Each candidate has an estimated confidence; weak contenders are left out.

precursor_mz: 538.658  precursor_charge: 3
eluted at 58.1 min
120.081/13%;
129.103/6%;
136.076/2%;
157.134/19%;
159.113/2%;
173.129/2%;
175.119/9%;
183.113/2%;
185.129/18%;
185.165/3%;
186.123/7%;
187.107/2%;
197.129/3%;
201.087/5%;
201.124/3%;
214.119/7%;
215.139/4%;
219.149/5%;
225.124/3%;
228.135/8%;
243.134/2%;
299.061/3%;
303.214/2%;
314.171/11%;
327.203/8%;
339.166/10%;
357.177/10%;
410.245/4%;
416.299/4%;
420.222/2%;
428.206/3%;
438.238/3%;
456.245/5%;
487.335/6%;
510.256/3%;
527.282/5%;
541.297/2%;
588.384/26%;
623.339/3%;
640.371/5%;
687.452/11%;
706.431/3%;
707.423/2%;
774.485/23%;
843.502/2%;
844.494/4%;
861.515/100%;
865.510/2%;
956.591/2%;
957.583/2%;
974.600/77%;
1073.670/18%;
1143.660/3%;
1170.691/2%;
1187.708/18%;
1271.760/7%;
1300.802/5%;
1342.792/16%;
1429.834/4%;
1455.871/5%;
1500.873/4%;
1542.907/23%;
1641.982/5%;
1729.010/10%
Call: LAELNVISSVTALKR
Confidence: 99%
Modifications: none
Monoisotopic mass: 1612.9512 Da
Explained intensity: 77%
Cleavages seen: 14 of 14
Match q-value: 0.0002
Observed mass: 1612.952 Da
Explained peaks:
m/z 175.119: y1 +R
m/z 303.214: y2 +K
m/z 416.299: y3 +L
m/z 487.335: y4 +A
m/z 588.384: y5 +T
m/z 687.452: y6 +V
m/z 774.485: y7 +S
m/z 861.515: y8 +S
m/z 974.600: y9 +I
m/z 1073.670: y10 +V
m/z 1187.708: y11 +N
m/z 1300.802: y12 +L
m/z 1429.834: y13 +E
m/z 1500.873: y14 +A
m/z 185.129: b2 +LA
m/z 314.171: b3 +E
m/z 541.297: b5 +LN
m/z 640.371: b6 +V
m/z 843.502: y8-H2O
m/z 844.494: y8-NH3
m/z 956.591: y9-H2O
m/z 1170.691: y11-NH3
m/z 623.339: b6-NH3
m/z 157.134: a2
m/z 159.113: SV-CO internal
m/z 173.129: IS-CO internal
m/z 183.113: IS-H2O internal
m/z 186.123: NV-CO internal
m/z 187.107: SV internal
m/z 201.087: AE internal
m/z 201.124: IS internal
m/z 214.119: NV internal
m/z 215.139: EL-CO internal
m/z 225.124: EL-H2O internal
m/z 228.135: LN internal
m/z 243.134: EL internal
m/z 327.203: LNV internal
m/z 339.166: ELN-H2O internal
m/z 357.177: ELN internal
m/z 456.245: ELNV internal
Further peaks fit a co-eluting peptide: FVGHKGDVLSVSIAKNLRQIVSASR [z=5] - y4 420.222, y10 1143.660, y11 1271.760, y12 1342.792, y13 1455.871, y14 1542.907, y15 1641.982, y16 1729.010

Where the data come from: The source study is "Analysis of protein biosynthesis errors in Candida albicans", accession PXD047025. The sample under study is from Candida albicans. Experimental condition: strain: T0; genotype: wild type; material: cells; medium: YPD; time: exponential phase (OD 1.0-1.5). The digest was prepared with trypsin. These spectra were measured on Q Exactive.